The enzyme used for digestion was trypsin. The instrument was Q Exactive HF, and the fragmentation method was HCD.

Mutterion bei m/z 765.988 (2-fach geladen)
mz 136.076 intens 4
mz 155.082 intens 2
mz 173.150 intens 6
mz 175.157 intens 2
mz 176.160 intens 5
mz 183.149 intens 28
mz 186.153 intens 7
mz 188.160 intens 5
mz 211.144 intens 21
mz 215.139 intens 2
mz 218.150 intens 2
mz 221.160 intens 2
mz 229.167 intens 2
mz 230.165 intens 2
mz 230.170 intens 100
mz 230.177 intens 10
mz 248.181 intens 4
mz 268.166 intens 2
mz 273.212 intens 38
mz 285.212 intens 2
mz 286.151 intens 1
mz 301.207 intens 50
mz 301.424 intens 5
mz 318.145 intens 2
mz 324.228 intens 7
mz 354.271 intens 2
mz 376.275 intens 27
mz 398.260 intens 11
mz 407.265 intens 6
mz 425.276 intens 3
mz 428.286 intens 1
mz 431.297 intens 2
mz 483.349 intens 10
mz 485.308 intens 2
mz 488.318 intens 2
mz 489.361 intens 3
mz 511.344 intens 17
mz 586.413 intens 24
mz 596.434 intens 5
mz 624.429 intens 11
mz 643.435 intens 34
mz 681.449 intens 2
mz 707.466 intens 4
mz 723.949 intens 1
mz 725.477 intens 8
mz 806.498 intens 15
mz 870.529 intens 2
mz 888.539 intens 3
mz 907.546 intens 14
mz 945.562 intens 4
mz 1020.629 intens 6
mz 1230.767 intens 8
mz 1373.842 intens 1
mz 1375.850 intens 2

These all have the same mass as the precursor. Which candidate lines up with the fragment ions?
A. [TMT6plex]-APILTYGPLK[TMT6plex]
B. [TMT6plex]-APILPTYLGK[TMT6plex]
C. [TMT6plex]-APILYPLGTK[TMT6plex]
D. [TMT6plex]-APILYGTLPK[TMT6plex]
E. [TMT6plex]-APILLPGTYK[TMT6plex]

Choice A ([TMT6plex]-APILTYGPLK[TMT6plex]). The b and y ion matches total 15 for A, 8 for B, 8 for C, 10 for D and 8 for E.

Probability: 0.99
Annotated peaks: {"376.275": "y1", "489.361": "y2", "586.413": "y3", "643.435": "y4", "806.498": "y5", "907.546": "y6", "1020.629": "y7", "1230.767": "y9", "301.207": "b1", "398.260": "b2", "511.344": "b3", "624.429": "b4", "725.477": "b5", "888.539": "b6", "945.562": "b7", "707.466": "b5-H2O", "870.529": "b6-H2O", "273.212": "a1", "483.349": "a3", "596.434": "a4", "155.082": "int. GP", "183.149": "int. PI-CO", "211.144": "int. PI", "215.139": "int. LT", "268.166": "int. GPL", "318.145": "int. YGP", "324.228": "int. PIL", "425.276": "int. PILT", "136.076": "immonium Y", "230.170": "whole tag"}